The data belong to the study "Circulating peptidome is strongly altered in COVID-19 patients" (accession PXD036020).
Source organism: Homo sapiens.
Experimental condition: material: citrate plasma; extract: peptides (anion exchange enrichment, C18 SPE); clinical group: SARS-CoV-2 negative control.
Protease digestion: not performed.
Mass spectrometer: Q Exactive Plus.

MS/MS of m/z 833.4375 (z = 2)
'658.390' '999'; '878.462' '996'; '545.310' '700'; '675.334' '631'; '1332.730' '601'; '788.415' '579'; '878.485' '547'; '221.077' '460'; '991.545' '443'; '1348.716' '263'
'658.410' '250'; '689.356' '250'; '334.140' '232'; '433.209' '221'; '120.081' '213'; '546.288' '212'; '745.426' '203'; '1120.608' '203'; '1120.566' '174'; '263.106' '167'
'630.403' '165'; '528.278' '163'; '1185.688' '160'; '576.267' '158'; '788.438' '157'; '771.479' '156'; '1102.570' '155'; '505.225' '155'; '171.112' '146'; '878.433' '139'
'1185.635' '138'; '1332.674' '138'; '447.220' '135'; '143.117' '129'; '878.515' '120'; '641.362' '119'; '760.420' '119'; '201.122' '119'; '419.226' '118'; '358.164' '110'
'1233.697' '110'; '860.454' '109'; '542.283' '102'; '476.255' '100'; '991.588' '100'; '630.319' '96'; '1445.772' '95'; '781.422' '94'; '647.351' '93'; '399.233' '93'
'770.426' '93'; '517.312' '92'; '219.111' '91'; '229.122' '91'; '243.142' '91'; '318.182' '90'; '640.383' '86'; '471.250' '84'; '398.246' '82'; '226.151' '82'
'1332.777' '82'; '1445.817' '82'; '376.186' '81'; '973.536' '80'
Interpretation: VAFDLEIPKTAFISD
Certainty: firm
Lower-ranked matches: none found
Mods: none
Precursor error: -3.4 ppm
Matched intensity: 64%
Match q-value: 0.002
Source protein: Inter-alpha-trypsin inhibitor heavy chain H1 (ITIH1, P19827)
Location: 85-99
Peaks accounted for:
- 658.390: internal-PKTAFI
- 878.462: y8
- 545.310: internal-PKTAF
- 675.334: b6
- 1332.730: b12
- 788.415: b7
- 221.077: y2
- 991.545: y9
- 1348.716: y12
- 334.140: internal-AFD
- 433.209: b4
- 120.081: Imm-F
- 546.288: b5
- 1120.608: y10
- 528.278: b5-H2O
- 1102.570: y10-H2O
- 171.112: b2
- 1185.635: b11
- 143.117: a2
- 760.420: a7
- 201.122: internal-IS
- 419.226: internal-AFIS
- 358.164: internal-DLE
- 860.454: y8-H2O
- 781.422: y7
- 219.111: internal-AF
- 318.182: b3
- 1445.817: b13
- 376.186: internal-FDL
- 973.536: y9-H2O